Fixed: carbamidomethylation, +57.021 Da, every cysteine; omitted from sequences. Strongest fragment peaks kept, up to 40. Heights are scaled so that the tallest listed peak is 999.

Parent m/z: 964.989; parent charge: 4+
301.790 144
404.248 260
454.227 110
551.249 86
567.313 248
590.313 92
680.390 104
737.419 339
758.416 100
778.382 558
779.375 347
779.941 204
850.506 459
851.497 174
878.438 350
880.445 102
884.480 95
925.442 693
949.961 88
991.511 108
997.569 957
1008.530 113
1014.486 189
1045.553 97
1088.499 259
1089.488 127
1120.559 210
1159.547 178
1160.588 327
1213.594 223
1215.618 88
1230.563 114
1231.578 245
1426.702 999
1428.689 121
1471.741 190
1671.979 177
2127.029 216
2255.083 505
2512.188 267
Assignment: IPGVAEIGLFYGQSGLEVESGAQKPVAAYFGMADGTVK (strong)
Formula: C175H270N42O54S; Monoisotopic mass: 3855.9393 Da; Intensity explained: 59%; Bonds covered: 14 of 37; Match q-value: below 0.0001; Protein: Ribose-5-phosphate isomerase (SMACR_12866, A0A8S8ZPQ9); Order not fixed by the main ion series: I1-E6, Y11-L16, E17-K24, P25-V26, G31-M32, A33-D34, G35-K38
Ions assigned: 404.248 y4, 454.227 y9-18^2, 567.313 b6, 590.313 y6, 680.390 b7, 737.419 b8, 778.382 y8, 850.506 b9, 925.442 y9, 997.569 b10, 1088.499 y10, 1159.547 y11, 1230.563 y12, 1426.702 y14, 1471.741 b15-18, 2255.083 y22

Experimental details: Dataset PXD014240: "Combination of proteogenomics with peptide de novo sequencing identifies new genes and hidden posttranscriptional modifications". organism=Sordaria macrospora. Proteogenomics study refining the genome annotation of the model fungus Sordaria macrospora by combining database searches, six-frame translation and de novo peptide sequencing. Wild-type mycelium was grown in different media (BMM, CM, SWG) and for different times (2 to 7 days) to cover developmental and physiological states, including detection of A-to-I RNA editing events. Proteolysis was carried out with trypsin.